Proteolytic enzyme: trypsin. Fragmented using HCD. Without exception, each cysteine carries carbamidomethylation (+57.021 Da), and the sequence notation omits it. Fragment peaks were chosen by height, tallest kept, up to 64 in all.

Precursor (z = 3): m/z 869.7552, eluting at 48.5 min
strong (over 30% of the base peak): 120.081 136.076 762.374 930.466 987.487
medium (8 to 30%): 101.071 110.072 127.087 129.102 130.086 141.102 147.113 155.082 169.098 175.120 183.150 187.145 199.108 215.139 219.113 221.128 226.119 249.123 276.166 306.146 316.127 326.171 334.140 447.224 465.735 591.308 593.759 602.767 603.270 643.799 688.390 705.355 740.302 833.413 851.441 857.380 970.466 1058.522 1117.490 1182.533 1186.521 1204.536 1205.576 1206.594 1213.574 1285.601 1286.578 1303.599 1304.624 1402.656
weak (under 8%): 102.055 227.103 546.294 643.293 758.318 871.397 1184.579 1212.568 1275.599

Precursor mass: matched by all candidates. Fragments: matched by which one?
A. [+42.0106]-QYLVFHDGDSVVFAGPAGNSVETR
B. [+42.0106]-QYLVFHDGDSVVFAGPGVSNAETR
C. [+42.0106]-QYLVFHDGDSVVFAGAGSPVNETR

A, that is, [+42.0106]-QYLVFHDGDSVVFAGPAGNSVETR. Count of matched b and y ions: 19 for A, 16 for B and 15 for C.

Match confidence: 99%
Ions assigned: {"y1": 175.120, "y2": 276.166, "y5": 591.308, "y6": 705.355, "y7": 762.374, "y8": 833.413, "y9": 930.466, "y9²⁺": 465.735, "y10": 987.487, "y11": 1058.522, "y12": 1205.576, "b2": 334.140, "b3": 447.224, "b4": 546.294, "b9": 1117.490, "b10": 1204.536, "b10²⁺": 602.767, "b11": 1303.599, "b12": 1402.656, "y10-NH3": 970.466, "b2-H2O": 316.127, "b10-H2O": 1186.521, "b10-H2O²⁺": 593.759, "b11-H2O": 1285.601, "b11-NH3": 1286.578, "b11-H2O²⁺": 643.293, "a2": 306.146, "a11": 1275.599, "internal-GP-CO": 127.087, "internal-PA-CO": 141.102, "internal-GP": 155.082, "internal-PA": 169.098, "internal-FA": 219.113, "internal-AGP": 226.119, "imm Q": 101.071, "imm E": 102.055, "imm H": 110.072, "imm F": 120.081, "imm Y": 136.076, "b10²⁺ iso1": 603.270, "b11-H2O²⁺ iso1": 643.799}